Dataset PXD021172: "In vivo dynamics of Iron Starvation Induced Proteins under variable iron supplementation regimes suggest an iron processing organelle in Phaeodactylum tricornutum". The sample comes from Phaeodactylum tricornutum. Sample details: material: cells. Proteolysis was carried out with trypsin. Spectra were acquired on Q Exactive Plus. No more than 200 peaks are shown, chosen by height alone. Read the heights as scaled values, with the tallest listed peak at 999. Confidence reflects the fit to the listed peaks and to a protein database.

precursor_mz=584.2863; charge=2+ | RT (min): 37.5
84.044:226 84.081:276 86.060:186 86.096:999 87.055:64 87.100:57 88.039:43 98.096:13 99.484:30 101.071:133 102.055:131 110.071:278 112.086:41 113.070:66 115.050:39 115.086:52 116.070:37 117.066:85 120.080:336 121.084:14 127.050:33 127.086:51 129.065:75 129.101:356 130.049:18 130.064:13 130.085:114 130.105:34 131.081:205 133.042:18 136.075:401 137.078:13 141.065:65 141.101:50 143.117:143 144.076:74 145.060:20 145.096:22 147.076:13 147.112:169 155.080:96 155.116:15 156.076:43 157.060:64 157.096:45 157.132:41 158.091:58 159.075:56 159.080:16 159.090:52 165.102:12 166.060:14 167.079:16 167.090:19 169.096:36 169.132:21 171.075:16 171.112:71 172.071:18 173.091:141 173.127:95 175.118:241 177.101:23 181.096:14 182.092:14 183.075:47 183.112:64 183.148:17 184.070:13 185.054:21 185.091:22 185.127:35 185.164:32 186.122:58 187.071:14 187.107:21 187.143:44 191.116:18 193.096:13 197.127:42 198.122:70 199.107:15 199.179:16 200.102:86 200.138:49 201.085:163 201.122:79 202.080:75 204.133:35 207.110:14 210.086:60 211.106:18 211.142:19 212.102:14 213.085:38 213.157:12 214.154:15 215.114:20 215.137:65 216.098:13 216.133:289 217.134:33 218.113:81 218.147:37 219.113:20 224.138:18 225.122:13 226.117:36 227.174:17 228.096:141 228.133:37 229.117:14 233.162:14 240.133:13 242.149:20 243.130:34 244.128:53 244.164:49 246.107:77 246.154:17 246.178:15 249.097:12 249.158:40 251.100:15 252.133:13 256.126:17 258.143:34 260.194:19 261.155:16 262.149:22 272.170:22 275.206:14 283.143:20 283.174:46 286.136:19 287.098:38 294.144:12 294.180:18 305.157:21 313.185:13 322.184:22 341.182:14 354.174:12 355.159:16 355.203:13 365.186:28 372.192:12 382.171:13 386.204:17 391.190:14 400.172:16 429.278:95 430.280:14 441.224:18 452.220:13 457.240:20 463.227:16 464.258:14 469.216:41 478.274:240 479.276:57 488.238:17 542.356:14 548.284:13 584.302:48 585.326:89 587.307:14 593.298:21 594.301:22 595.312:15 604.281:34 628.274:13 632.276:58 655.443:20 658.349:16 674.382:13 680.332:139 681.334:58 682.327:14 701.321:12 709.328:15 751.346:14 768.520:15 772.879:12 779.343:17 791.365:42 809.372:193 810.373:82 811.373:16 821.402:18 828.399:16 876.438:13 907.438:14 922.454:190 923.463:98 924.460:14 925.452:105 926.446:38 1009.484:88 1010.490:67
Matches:
1. [Carbamidomethyl]-TSLESDGVFR - 90%
Modifications: carbamidomethylation on the N-terminus
Molecular formula: C49H78N14O19
Intensity explained: 36%
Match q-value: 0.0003
Neutral mass: 1166.558 Da
Order not shown by the fragments: G7-V8
Explained peaks:
| m/z | ion |
|---|---|
| 84.04 | immonium E-H2O |
| 86.10 | immonium L/I |
| 87.10 | immonium L/I M+1 |
| 88.04 | immonium D |
| 102.06 | immonium E |
| 112.09 | immonium R-NH3 |
| 120.08 | immonium F |
| 121.08 | immonium F M+1 |
| 131.08 | a1 |
| 158.09 | y1-NH3 |
| 159.08 | b1 |
| 175.12 | y1 |
| 218.11 | a2 |
| 219.11 | a2 M+1 |
| 228.10 | b2-H2O |
| 246.11 | b2 |
| 305.16 | y2-NH3 |
| 322.18 | y2 |
| 341.18 | b3-H2O |
| 478.27 | y4 |
| 479.28 | y4 M+1 |
| 593.30 | y5 |
| 680.33 | y6 |
| 681.33 | y6 M+1 |
| 791.37 | y7-H2O |
| 809.37 | y7 |
| 810.37 | y7 M+1 |
| 811.37 | y7 M+2 |
| 922.45 | y8 |
| 923.46 | y8 M+1 |
| 924.46 | y8 M+2 |
| 1009.48 | y9 |
| 1010.49 | y9 M+1 |